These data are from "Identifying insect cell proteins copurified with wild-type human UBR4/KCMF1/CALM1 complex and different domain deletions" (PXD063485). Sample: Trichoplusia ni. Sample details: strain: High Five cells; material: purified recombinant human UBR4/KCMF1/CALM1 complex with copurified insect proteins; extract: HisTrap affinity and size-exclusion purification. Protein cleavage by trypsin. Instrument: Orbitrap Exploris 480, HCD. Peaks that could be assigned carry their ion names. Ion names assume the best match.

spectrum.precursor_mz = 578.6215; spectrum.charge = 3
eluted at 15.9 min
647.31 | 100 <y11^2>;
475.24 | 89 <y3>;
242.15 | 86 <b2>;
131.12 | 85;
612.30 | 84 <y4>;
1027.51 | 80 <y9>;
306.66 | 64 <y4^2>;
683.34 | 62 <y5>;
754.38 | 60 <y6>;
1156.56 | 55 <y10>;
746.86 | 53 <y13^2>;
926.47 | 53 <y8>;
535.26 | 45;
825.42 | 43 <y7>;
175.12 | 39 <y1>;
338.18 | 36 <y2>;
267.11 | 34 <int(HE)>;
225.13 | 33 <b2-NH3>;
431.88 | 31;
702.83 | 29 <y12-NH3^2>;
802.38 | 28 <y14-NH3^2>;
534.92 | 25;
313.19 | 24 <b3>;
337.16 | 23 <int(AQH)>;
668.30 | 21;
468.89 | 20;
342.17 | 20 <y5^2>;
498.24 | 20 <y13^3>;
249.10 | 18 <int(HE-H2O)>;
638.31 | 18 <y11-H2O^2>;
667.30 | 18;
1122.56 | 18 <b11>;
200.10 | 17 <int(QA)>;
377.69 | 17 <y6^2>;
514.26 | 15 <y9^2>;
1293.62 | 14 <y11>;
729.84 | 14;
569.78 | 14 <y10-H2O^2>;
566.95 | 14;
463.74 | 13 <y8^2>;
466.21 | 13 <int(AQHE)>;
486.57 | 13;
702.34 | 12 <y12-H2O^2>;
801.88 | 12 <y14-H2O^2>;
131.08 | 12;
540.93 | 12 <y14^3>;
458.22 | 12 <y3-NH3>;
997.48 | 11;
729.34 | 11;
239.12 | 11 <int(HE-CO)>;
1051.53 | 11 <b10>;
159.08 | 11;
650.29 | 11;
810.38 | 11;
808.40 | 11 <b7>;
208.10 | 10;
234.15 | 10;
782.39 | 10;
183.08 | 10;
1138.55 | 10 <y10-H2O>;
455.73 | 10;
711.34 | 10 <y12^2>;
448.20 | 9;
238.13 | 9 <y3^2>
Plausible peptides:
1. LQAQHETTAAAHHYR (confidence 99%)
Precursor mass error: +1.9 ppm
Matched intensity: 77%
Backbone bonds with an ion: 14 of 14
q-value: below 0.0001
Protein: E3 ubiquitin-protein ligase (LOC113498820, A0A7E5W2M6)
Location: 1314-1328
Precursor neutral mass: 1732.843 Da
Residues the ladder does not order: none